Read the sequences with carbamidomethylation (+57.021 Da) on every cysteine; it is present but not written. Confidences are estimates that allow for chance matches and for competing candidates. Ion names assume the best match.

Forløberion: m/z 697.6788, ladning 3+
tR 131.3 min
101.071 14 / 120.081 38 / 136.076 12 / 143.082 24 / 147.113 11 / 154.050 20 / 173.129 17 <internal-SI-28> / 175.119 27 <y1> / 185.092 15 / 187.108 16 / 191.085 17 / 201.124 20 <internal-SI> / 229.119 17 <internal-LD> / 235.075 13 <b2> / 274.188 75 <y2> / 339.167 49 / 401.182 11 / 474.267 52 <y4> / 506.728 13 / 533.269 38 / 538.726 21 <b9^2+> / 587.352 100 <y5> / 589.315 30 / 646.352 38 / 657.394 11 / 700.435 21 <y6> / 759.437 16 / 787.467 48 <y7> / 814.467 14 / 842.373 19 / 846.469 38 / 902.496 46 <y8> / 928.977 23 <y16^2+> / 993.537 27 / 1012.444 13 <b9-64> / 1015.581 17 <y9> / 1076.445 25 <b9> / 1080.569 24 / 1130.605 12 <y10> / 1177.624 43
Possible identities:
- SM[Oxidation]DNNRNLDLDSIIAEVR [99%]
PTMs: oxidation on M2
Theoretical neutral mass: 2090.0062 Da
Precursor mass error: +4.0 ppm
Share of listed intensity explained: 50%
Bond coverage: 10 of 17
Observed mass: 2090.015 Da
Order taken from the database: S1-M2, D3-L8, A15-E16

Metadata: The biological material was derived from Homo sapiens. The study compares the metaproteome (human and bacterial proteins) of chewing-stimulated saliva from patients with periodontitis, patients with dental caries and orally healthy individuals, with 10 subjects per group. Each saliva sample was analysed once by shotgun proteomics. How were the ions fragmented? By HCD.